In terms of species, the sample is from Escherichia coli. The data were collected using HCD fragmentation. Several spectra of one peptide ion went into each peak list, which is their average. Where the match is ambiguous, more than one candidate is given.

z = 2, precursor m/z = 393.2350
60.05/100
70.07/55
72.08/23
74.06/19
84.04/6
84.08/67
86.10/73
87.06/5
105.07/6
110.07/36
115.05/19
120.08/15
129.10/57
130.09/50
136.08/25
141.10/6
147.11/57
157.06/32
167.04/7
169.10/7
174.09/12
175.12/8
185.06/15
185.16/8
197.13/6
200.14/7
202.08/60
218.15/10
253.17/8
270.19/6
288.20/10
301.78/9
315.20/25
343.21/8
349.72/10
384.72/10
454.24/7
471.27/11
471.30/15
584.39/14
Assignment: SNLRPAK
Conf.: near certain
Calculated monoisotopic mass: 784.4555 Da | Matched intensity: 73% | Bond coverage: 6 of 6 | Source protein: 3-isopropylmalate dehydrogenase (leuB, P30125) | Protein positions: 106-112 | Protein's organism: Escherichia coli | Order not shown by the fragments: none
Identified fragments: a1 = 60.05; imm(P) = 70.07; imm(K-NH3) = 84.08; imm(L/I) = 86.10; imm(N) = 87.06; y1-H2O = 129.10; y1-NH3 = 130.09; internal PA-CO = 141.10; y1 = 147.11; internal PA = 169.10; a2 = 174.09; b2-NH3 = 185.06; y2-H2O = 200.14; b2 = 202.08; y2 = 218.15; internal LR = 270.19; y3 = 315.20; y6^2 = 349.72; prec-NH3^2 = 384.72; b4-NH3 = 454.24; b4 = 471.27; y4 = 471.30; y5 = 584.39